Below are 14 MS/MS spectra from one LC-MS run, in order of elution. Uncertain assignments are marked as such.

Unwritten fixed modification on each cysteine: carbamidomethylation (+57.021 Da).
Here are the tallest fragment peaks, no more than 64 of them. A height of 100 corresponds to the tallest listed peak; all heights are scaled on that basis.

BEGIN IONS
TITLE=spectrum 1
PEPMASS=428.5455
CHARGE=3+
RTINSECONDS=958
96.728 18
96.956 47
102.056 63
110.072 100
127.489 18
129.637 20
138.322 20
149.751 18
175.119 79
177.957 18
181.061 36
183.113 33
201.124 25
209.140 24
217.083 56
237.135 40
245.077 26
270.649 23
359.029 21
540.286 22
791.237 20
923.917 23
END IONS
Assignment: no reliable match

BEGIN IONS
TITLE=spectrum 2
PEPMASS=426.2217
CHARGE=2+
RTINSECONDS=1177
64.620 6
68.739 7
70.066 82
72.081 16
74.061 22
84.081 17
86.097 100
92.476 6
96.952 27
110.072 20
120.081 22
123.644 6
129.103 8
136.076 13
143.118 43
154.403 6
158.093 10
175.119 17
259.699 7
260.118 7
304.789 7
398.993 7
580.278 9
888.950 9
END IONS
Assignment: no reliable match

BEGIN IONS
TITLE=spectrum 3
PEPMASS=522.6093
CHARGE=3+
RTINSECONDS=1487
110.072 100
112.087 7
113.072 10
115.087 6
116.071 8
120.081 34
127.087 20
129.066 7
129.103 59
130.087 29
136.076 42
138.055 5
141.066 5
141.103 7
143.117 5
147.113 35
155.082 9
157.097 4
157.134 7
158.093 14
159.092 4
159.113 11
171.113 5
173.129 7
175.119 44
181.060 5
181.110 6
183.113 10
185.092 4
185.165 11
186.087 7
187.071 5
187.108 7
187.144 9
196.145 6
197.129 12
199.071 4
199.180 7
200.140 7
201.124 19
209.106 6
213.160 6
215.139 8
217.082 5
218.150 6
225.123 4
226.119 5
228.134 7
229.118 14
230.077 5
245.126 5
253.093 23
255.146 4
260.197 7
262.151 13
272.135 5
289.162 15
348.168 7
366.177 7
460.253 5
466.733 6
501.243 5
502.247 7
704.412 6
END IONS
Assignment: HDILGSTAHATMLAK
Posterior probability: 90%
Identified fragments:
mz,ion
147.113,y1
218.150,y2
253.093,b2
366.177,b3
466.733,b9²⁺
502.247,b10²⁺
129.103,y1-H2O
130.087,y1-NH3
200.140,y2-H2O
201.124,y2-NH3
348.168,b3-H2O
110.072,Imm-H

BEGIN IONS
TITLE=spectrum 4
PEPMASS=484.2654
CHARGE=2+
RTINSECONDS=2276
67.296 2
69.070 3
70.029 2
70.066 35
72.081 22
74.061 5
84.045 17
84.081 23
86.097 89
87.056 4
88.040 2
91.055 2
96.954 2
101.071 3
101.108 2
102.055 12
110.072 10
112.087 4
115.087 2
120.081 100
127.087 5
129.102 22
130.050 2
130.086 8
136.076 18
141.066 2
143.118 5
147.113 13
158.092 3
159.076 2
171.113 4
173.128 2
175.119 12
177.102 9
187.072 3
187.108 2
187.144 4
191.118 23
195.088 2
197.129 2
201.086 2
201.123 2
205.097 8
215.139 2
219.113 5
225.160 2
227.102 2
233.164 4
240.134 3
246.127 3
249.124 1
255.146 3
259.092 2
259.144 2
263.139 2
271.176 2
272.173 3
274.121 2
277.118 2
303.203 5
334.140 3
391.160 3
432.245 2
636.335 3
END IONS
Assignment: AFIGFEGVK
Posterior probability: 60%
Identified fragments:
mz,ion
147.113,y1
303.203,y3
432.245,y4
636.335,y6
219.113,b2
129.102,y1-H2O
130.086,y1-NH3
191.118,a2
143.118,IG-CO internal
159.076,EG-CO internal
171.113,IG internal
177.102,GF-CO internal
187.072,EG internal
205.097,GF internal
249.124,FE-CO internal
277.118,FE internal
334.140,GFE internal
391.160,GFEG internal
72.081,Imm-V
84.045,Imm-E-H2O
84.081,Imm-K-NH3
86.097,Imm-L/I
101.108,Imm-K
102.055,Imm-E
120.081,Imm-F

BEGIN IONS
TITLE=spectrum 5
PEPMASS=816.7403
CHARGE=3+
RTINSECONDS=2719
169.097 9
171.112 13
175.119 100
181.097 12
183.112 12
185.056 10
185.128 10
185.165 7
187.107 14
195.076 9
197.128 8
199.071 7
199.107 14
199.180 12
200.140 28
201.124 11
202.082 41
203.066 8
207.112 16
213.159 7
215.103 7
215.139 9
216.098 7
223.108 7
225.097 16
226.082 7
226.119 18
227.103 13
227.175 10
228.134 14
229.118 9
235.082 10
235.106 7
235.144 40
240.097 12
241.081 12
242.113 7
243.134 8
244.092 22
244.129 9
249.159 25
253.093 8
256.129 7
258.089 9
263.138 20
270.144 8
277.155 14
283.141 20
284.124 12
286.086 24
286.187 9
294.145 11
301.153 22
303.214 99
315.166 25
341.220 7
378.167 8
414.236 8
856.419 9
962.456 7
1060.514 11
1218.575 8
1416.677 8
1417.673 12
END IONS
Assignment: VSNLLYVDQPTGTGFSYSTDKR
Posterior probability: 90%
Identified fragments:
mz,ion
175.119,y1
303.214,y2
856.419,y7
1060.514,y9
1218.575,y11
1416.677,y13
187.107,b2
301.153,b3
414.236,b4
286.187,y2-NH3
169.097,b2-H2O
283.141,b3-H2O
284.124,b3-NH3
216.098,GTG internal
256.129,PTG internal
315.166,SNL internal
341.220,NLL internal
378.167,YVD internal
1417.673,y13 M+1

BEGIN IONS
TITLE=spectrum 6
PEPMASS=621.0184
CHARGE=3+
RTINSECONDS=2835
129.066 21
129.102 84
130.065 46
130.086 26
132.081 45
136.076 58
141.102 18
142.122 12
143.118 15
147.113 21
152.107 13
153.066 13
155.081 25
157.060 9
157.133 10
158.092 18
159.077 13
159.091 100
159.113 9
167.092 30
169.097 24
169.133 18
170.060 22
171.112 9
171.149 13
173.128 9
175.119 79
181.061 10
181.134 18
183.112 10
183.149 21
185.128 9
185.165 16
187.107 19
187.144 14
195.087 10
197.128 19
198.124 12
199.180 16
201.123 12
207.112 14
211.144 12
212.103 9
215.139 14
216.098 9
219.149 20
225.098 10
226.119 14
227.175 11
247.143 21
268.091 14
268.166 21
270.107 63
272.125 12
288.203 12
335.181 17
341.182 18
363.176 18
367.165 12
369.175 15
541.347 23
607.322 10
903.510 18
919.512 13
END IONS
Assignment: unassigned

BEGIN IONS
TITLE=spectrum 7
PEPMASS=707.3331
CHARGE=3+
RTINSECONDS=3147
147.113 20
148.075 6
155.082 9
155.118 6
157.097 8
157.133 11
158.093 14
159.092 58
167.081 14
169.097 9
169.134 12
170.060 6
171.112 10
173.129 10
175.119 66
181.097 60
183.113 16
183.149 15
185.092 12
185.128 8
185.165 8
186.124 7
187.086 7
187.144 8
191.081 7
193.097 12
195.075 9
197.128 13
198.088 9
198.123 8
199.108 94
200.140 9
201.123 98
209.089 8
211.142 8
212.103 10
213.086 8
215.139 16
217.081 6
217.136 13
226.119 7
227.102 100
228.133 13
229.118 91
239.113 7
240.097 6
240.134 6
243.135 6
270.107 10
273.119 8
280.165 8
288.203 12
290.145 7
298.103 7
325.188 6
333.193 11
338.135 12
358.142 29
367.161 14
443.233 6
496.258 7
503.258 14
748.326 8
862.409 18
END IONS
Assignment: no peptide assigned

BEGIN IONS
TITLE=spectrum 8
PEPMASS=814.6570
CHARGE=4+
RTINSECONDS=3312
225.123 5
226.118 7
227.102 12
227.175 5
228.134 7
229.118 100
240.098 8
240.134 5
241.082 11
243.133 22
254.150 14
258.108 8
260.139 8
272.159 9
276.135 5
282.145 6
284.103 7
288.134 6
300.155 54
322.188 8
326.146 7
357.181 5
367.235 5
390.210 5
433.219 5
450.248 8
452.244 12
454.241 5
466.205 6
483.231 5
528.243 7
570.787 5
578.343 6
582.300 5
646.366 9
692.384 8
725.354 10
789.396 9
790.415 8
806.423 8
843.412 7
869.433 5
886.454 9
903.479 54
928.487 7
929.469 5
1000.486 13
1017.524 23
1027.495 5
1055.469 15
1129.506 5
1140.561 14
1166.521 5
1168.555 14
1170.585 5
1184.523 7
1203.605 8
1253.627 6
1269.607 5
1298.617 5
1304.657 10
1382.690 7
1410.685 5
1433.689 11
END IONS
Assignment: LDALEPDNRIESEGGLIETWNPNNKQFR
Posterior probability: 90%
Identified fragments:
mz,ion
322.188,y2
450.248,y3
578.343,y4
692.384,y5
806.423,y6
903.479,y7
452.244,y7²⁺
1017.524,y8
1203.605,y9
1304.657,y10
1433.689,y11
229.118,b2
300.155,b3
433.219,y3-NH3
789.396,y6-NH3
886.454,y7-NH3
1000.486,y8-NH3
282.145,b3-H2O
1168.555,b21-NH3²⁺
272.159,a3
225.123,LE-H2O internal
227.102,EP internal
227.175,LI internal
228.134,GGL internal
243.133,LE internal
260.139,TW-CO internal
276.135,QF internal
288.134,TW internal
326.146,NPN internal
454.241,PNNK internal
483.231,PDNR internal
582.300,PNNKQ internal
725.354,PDNRIE internal

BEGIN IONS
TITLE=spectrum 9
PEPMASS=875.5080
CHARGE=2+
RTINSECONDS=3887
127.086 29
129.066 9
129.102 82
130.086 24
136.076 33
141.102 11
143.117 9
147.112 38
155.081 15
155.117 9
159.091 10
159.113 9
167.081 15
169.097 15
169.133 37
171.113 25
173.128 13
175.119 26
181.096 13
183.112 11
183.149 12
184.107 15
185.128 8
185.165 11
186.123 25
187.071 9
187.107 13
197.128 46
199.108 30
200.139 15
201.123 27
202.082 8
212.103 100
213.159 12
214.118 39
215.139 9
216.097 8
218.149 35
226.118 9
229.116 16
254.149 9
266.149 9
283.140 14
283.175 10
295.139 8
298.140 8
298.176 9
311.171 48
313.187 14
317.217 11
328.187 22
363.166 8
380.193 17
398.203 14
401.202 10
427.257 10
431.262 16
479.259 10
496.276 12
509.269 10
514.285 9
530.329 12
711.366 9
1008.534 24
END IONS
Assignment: VPTPNVSVVDLVVNVAK
Posterior probability: 99%
Identified fragments:
mz,ion
147.112,y1
218.149,y2
317.217,y3
431.262,y4
530.329,y5
197.128,b2
298.176,b3
509.269,b5
1008.534,b10
129.102,y1-H2O
130.086,y1-NH3
200.139,y2-H2O
201.123,y2-NH3
169.133,a2
311.171,PNV internal
313.187,VVN internal
328.187,VDL internal
398.203,PNVS internal
401.202,SVVD internal
427.257,VVDL internal

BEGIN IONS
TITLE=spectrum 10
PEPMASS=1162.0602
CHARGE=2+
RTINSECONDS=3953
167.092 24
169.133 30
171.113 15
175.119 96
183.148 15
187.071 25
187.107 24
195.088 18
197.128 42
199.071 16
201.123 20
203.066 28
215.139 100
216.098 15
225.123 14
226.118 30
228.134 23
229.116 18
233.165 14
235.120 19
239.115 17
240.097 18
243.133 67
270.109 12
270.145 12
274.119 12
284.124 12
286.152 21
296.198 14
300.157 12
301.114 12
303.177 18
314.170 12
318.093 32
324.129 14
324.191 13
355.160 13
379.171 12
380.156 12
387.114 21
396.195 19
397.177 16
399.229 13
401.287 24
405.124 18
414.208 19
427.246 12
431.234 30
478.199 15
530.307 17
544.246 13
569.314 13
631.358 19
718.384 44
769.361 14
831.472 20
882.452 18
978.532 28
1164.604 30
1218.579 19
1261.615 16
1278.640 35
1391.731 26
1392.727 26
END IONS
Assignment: ELVSDDSWLNGEFISTVQQR
Posterior probability: 99%
Identified fragments:
mz,ion
175.119,y1
303.177,y2
431.234,y3
530.307,y4
631.358,y5
718.384,y6
831.472,y7
978.532,y8
1164.604,y10
1278.640,y11
1391.731,y12
243.133,b2
286.152,y2-NH3
414.208,y3-NH3
1261.615,y11-NH3
225.123,b2-H2O
324.191,b3-H2O
215.139,a2
187.071,GE internal
187.107,VS internal
201.123,IS internal
203.066,SD internal
228.134,LN internal
274.119,SW internal
301.114,NGE internal
318.093,SDD internal
405.124,SDDS internal
1392.727,y12 M+1

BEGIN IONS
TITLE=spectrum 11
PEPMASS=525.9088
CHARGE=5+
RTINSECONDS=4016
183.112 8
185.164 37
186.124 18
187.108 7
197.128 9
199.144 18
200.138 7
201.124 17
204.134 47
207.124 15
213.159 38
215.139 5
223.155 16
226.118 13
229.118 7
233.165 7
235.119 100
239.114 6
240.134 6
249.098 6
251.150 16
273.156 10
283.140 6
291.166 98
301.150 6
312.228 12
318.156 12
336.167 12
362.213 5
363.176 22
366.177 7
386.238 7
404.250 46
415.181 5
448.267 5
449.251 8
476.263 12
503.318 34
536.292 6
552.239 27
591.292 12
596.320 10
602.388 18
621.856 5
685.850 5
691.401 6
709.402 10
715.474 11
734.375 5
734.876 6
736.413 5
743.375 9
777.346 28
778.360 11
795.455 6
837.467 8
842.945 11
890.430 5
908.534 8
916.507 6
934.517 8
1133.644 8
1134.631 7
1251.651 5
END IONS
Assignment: AKPHTIFLPQHIDADLILVVLSGK
Posterior probability: 90%
Identified fragments:
mz,ion
204.134,y2
291.166,y3
404.250,y4
503.318,y5
602.388,y6
715.474,y7
200.138,b2
795.455,b7
908.534,b8
1133.644,b10
842.945,b15²⁺
186.124,y2-H2O
187.108,y2-NH3
273.156,y3-H2O
386.238,y4-H2O
183.112,b2-NH3
312.228,LVV internal
318.156,PHT-H2O internal
336.167,PHT internal
363.176,PQH internal
366.177,HID internal
415.181,IDAD internal
449.251,PHTI internal
476.263,LPQH internal
596.320,PHTIF internal
709.402,PHTIFL internal

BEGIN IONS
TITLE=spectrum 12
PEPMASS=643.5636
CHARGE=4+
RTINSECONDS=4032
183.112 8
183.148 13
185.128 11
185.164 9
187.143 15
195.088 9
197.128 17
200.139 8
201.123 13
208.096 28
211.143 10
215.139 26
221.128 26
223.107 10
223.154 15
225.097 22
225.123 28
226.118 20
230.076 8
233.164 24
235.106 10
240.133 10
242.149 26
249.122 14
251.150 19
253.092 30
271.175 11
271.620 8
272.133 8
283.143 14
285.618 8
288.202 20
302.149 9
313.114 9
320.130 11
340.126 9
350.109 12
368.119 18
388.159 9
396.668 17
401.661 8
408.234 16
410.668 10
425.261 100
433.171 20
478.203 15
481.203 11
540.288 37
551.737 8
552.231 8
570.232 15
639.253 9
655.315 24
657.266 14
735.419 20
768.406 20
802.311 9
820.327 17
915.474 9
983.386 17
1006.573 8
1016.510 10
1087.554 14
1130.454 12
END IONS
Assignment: LQPGYDHSYYFIATFIDDHIR
Posterior probability: 90%
Identified fragments:
mz,ion
288.202,y2
425.261,y3
540.288,y4
655.315,y5
768.406,y6
915.474,y7
1016.510,y8
1087.554,y9
242.149,b2
271.175,y2-NH3
408.234,y3-NH3
225.123,b2-NH3
340.126,DHS internal
368.119,DDH internal
388.159,HSY internal
433.171,PGYD internal
481.203,IDDH internal
570.232,PGYDH internal
657.266,PGYDHS internal

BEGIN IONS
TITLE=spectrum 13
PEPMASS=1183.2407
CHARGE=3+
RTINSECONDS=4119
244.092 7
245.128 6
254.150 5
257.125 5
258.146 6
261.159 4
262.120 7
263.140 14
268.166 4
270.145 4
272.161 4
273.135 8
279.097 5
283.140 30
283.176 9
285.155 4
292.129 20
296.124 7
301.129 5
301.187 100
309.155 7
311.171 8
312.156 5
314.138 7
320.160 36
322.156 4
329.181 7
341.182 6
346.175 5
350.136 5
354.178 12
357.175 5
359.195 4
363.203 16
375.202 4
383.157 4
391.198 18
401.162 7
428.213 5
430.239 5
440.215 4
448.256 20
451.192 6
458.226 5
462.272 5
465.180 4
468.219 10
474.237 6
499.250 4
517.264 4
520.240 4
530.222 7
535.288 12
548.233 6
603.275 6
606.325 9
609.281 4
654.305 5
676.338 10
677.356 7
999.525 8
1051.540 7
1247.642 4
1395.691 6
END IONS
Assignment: VYGAVTEKPSESFPNAANWYDAVSSSLAASFPGK
Posterior probability: 90%
Identified fragments:
mz,ion
301.187,y3
448.256,y4
535.288,y5
606.325,y6
677.356,y7
1051.540,y11
263.140,b2
320.160,b3
391.198,b4
1395.691,b13
283.176,y3-H2O
430.239,y9-H2O²⁺
517.264,y11-H2O²⁺
245.128,b2-H2O
363.203,a4
254.150,AVT-H2O internal
257.125,NAA internal
258.146,EK internal
272.161,AVT internal
273.135,NW-CO internal
279.097,YD internal
283.140,PNA internal
292.129,YGA internal
296.124,PSE-H2O internal
301.129,NW internal
314.138,PSE internal
329.181,GAVT internal
341.182,TEK-H2O internal
350.136,YDA internal
354.178,PNAA internal
359.195,TEK internal
465.180,WYD internal
468.219,PNAAN internal
548.233,PSESF internal
654.305,PNAANW internal

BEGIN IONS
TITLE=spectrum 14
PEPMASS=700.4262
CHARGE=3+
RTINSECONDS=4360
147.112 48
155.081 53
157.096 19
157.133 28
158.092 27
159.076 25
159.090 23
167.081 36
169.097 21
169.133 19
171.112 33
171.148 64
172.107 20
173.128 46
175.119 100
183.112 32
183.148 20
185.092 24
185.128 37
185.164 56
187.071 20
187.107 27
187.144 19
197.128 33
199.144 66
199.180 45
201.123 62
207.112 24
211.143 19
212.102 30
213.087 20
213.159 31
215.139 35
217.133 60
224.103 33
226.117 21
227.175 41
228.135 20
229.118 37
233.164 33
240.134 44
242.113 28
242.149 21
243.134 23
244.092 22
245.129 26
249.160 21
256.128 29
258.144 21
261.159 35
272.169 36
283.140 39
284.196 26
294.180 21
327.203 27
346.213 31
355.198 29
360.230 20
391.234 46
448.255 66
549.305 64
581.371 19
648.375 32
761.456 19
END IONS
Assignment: unidentified

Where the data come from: Protease: trypsin. The technique used to fragment the peptides was HCD.